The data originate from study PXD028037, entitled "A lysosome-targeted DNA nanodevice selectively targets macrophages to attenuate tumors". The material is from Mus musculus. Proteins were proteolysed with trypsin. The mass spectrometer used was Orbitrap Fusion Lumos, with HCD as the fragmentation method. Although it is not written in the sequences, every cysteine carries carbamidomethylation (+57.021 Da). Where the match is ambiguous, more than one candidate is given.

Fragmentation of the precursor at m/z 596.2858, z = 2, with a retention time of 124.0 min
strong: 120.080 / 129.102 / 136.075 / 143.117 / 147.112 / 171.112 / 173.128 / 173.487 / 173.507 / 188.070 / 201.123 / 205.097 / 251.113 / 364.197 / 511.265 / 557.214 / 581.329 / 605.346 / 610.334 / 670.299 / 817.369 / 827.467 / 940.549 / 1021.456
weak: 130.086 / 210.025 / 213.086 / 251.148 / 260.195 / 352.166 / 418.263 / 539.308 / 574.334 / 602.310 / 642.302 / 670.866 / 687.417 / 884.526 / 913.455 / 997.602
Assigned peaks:
y1 +W 205.097
y2 +F 352.166
y4 +HL 602.310
y8 1021.456
b2 +AV 171.112
a2 143.117
Imm-F 120.080
Candidates, best first:
- AVSTCAHLFW | moderate, 75%